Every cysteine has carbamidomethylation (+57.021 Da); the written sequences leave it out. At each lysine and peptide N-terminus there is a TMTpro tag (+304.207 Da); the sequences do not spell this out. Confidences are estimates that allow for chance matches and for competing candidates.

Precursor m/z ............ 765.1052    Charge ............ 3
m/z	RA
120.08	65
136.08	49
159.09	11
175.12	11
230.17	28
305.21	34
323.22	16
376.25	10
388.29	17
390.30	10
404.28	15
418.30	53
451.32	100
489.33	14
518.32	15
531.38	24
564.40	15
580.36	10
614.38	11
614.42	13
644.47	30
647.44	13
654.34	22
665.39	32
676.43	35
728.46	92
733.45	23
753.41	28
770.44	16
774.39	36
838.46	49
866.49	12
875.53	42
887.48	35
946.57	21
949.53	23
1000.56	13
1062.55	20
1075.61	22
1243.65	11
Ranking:
1. LPVGGFAELIGSN(+0.98)GPQK | good, 90%
Elemental formula: C92[13C]14H171N21[15N]4O30; Calculated monoisotopic mass: 2292.2975 Da; Explained intensity: 46%; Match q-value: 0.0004; Protein's organism: Mus musculus; Precursor neutral mass: 2292.294 Da; Order taken from the database: P2-V3, L9-N13, P15-Q16
Assigned peaks: {"120.08": "imm(F)", "305.21": "intact tag", "390.30": "a1", "418.30": "b1", "451.32": "y1", "614.42": "b3", "676.43": "y3", "728.46": "b5", "733.45": "y4", "875.53": "b6", "946.57": "b7", "1075.61": "b8"}

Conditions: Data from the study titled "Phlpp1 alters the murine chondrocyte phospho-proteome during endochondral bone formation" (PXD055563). The sample originates from Mus musculus. Sample conditions: material: chondrocytes; extract: total protein (unenriched); fraction: 03. Digestion protease: trypsin. Note that the instrument was Orbitrap Fusion Lumos.